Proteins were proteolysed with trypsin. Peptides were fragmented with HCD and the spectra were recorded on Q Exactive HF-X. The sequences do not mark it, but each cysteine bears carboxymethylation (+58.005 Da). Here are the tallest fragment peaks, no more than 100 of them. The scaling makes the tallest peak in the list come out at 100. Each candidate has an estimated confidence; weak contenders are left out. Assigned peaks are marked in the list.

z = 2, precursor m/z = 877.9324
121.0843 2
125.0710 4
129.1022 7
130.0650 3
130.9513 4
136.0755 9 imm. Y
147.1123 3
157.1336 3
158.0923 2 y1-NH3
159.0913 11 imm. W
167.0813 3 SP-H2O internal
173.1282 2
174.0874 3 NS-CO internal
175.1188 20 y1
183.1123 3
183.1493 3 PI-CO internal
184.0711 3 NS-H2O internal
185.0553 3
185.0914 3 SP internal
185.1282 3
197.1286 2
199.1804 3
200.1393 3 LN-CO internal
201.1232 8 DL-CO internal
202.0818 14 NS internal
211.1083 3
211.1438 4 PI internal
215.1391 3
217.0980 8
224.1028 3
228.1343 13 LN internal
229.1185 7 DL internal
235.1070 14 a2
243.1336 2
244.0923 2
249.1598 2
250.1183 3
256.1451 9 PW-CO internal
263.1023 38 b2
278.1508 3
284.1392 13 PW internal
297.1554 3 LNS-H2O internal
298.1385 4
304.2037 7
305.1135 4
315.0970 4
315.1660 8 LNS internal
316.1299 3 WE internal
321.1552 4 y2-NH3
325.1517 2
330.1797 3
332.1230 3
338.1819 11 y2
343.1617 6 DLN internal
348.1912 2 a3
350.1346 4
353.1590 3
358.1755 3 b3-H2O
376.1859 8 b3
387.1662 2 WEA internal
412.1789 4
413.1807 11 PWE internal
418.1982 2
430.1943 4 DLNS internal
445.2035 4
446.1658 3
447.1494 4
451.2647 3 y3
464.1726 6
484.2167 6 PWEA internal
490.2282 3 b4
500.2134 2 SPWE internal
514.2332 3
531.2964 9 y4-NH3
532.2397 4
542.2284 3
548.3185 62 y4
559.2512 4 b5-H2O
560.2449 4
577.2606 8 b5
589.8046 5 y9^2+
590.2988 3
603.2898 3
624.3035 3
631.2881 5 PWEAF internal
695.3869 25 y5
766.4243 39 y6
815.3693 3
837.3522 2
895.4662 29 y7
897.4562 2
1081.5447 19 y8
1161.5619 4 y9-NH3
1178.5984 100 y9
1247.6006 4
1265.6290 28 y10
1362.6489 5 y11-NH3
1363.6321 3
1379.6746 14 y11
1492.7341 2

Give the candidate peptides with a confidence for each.
FDLNSPWEAFPIYR - 99%

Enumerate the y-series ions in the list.
y1, y2, y3, y4, y5, y6, y7, y8, y9, y10 and y11.

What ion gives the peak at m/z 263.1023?
Peak m/z 263.1023 -> b2: the first 2 residues (FD), charge 1+.

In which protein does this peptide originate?
NADH dehydrogenase [ubiquinone] iron-sulfur protein 3, mitochondrial (NDUFS3, F6VZL4, Callithrix jacchus), residues 231 to 244.

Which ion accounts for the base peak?
Assignment for m/z 1178.5984: y9, i.e. the last 9 residues (PWEAFPIYR), charge 1+.